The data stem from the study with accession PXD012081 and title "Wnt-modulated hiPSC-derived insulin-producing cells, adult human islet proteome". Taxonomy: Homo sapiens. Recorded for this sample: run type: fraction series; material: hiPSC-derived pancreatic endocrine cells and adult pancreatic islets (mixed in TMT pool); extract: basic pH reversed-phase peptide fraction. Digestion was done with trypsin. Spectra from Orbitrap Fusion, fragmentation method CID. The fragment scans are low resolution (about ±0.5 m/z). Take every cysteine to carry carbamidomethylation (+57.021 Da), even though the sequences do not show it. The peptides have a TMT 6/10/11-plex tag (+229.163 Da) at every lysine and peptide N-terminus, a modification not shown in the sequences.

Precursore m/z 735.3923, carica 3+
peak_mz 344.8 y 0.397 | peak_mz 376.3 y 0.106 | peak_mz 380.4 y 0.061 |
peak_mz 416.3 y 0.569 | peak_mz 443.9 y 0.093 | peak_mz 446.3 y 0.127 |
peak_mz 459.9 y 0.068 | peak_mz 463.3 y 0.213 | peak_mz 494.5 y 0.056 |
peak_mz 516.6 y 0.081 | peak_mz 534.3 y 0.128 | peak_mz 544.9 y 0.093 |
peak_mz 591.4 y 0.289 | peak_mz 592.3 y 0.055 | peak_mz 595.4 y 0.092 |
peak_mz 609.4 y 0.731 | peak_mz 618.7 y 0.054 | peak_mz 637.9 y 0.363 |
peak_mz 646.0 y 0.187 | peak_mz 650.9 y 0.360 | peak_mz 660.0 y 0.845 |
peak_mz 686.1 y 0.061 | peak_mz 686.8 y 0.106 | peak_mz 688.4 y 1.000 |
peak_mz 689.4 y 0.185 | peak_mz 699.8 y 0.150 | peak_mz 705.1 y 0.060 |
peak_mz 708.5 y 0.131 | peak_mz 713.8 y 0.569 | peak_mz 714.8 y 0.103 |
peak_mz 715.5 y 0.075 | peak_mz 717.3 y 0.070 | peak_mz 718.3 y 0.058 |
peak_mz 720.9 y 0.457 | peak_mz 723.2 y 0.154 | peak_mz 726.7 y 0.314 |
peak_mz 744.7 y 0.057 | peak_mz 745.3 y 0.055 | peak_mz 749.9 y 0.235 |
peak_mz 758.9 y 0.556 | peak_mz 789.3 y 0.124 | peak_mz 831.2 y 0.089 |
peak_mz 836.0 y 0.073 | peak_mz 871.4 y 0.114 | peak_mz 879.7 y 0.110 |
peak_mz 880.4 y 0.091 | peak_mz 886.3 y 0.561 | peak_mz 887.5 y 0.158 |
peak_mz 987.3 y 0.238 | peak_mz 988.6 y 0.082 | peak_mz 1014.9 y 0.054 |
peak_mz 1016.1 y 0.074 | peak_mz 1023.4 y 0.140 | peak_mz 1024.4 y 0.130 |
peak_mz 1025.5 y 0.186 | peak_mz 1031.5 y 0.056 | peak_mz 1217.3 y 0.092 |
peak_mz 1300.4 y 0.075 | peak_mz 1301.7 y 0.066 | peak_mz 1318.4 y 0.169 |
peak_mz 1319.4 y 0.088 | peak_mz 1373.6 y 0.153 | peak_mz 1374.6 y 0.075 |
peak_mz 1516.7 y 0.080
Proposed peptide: TDRGGDSIGETPTPGASK
ID confidence: 99%
Mods: only the fixed ones | Elemental formula: C86[13C]8H156N24[15N]2O34 | Calculated monoisotopic mass: 2203.1486 Da | Mass error: +2.9 ppm | Cleavages seen: 14 of 17 | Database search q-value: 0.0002 | Source protein: Splicing factor 3B subunit 1 (SF3B1, O75533) | Position in protein: 316-333 | Precursor neutral mass: 2203.155 Da
What each peak is: 344.8 y5(2+), 376.3 y1, 416.3 b6(2+), 443.9 y7(2+), 446.3 b2, 459.9 b7(2+), 463.3 y2, 494.5 y8(2+), 516.6 b8(2+), 534.3 y3, 544.9 b9(2+), 591.4 y4, 592.3 y4+i, 609.4 b10(2+), 650.9 b11-18(2+), 660.0 b11(2+), 688.4 y5, 689.4 y5+i, 699.8 b12-17(2+) or b12-18(2+), 708.5 b12(2+), 744.7 y13(2+), 749.9 b13-18(2+), 758.9 b13(2+), 789.3 y6, 831.2 b6, 836.0 b15(2+), 871.4 b16(2+), 879.7 y16(2+), 886.3 y7, 987.3 y8, 1031.5 b8, 1217.3 b10, 1300.4 b11-18, 1318.4 b11, 1319.4 b11+i, 1373.6 y12, 1374.6 y12+i, 1516.7 b13